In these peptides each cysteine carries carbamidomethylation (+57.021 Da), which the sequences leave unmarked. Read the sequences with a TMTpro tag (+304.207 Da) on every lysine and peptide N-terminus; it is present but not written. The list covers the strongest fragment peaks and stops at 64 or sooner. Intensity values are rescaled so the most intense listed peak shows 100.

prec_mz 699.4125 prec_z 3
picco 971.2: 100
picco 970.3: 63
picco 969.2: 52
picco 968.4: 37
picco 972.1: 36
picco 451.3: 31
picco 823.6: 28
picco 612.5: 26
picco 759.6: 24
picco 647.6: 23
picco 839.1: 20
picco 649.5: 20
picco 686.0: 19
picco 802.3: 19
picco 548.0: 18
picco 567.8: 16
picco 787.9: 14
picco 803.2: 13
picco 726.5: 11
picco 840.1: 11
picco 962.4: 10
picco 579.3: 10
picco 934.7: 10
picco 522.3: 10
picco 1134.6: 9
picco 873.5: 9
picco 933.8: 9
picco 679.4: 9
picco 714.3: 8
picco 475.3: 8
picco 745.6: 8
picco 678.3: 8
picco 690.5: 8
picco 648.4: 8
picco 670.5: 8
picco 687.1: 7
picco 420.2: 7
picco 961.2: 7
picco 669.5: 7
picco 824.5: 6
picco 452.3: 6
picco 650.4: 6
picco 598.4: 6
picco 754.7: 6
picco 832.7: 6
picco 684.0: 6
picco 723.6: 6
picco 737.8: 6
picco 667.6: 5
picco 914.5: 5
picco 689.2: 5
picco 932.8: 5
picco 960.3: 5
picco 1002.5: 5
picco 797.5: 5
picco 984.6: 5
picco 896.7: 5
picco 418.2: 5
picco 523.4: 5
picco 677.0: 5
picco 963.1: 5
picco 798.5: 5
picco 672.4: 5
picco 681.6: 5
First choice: DKLEEFFQK
Confidence: 0.99
PTMs: only the fixed ones | Chemical formula: C79[13C]21H157N15[15N]6O26 | Monoisotopic mass: 2095.2135 Da | Precursor error: +1.0 ppm | Explained intensity: 25% | Cleavages seen: 6 of 8 | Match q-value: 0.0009 | Observed mass: 2095.216 Da
Matched peaks: y1 451.3; y2 579.3; y3 726.5; y4 873.5; y5 1002.5; y8(2+) 839.1; b1 420.2; b4(2+) 548.0; b5(2+) 612.5; b6(2+) 686.0; b7(2+) 759.6; b8(2+) 823.6; y1 13C 452.3

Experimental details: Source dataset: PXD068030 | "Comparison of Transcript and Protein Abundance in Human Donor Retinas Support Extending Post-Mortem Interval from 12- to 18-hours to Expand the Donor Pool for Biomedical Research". The origin of the sample is Homo sapiens. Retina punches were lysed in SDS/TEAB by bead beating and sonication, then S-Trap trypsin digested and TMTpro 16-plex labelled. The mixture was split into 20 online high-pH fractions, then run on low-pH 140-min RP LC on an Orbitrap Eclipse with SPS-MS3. Experimental condition: material: retina (macular punch inferior to fovea); mixed in multiplex: post-mortem interval 12 h and 18 h, 7 donors; fraction: high pH fraction 33% acetonitrile. The digestion used trypsin. Spectra were recorded on Orbitrap Eclipse using CID fragmentation. Fragment tolerance: 0.5 m/z.